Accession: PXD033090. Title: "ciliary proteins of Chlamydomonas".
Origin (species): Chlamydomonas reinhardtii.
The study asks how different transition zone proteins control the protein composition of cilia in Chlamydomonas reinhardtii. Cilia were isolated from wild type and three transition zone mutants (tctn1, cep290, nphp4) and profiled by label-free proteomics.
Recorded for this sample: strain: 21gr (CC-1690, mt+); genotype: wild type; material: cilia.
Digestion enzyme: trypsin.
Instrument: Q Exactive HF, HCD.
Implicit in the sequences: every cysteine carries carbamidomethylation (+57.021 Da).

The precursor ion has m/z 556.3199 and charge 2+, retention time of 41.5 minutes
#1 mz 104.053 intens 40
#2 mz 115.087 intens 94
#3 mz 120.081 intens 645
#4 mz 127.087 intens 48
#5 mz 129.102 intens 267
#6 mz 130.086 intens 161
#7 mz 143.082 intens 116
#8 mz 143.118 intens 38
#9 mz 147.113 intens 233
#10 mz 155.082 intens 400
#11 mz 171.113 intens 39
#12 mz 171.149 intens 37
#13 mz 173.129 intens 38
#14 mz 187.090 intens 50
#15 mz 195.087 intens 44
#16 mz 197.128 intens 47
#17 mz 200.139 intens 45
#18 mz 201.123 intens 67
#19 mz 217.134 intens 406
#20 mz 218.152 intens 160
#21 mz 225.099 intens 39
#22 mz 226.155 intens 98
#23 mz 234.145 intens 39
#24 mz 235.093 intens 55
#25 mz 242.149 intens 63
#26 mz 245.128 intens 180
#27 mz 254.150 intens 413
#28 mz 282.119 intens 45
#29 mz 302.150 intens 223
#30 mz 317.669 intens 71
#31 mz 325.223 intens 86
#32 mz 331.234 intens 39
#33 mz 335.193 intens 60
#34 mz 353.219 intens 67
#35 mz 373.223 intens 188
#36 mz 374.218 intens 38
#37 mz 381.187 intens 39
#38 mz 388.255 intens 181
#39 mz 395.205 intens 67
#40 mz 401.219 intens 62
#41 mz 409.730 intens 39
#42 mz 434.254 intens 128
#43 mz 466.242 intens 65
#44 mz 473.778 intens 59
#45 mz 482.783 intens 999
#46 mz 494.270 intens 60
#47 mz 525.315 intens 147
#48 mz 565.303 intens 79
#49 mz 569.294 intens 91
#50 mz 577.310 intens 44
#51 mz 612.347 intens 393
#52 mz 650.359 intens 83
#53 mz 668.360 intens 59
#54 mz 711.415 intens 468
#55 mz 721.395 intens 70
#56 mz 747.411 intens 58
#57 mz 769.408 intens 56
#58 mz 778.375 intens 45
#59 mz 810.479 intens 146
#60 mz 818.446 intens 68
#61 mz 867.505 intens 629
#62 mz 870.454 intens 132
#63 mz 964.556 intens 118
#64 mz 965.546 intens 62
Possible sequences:
#1 FPGVVSHGLAK (very strong)
Calculated mass: 1110.6186 Da
Precursor error: +6.0 ppm
Matched intensity: 80%
Bond coverage: 10 of 10
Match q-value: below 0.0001
Order not shown by the fragments: none
Fragment matches: y10++ = 482.783; immonium F = 120.081; y9+ = 867.505; y7+ = 711.415; PGV internal = 254.150; a2+ = 217.134; PG internal = 155.082; y6+ = 612.347; y1-H2O+ = 129.102; y1+ = 147.113; b3+ = 302.150; a4+ = 373.223; y4+ = 388.255; b2+ = 245.128; y1-NH3+ = 130.086; y2+ = 218.152; y5+ = 525.315; y8+ = 810.479; y9++ = 434.254; y10+ = 964.556; PGVV internal = 353.219; SHGL internal = 395.205; y2-NH3+ = 201.123; GLA internal = 242.149; b4+ = 401.219; y10-H2O++ = 473.778; PG-CO internal = 127.087; SHG internal = 282.119; y2-H2O+ = 200.139; PGVVSH internal = 577.310; HG internal = 195.087; GL internal = 171.113; VSHG internal = 381.187; y3+ = 331.234; SH internal = 225.099; GL-CO internal = 143.118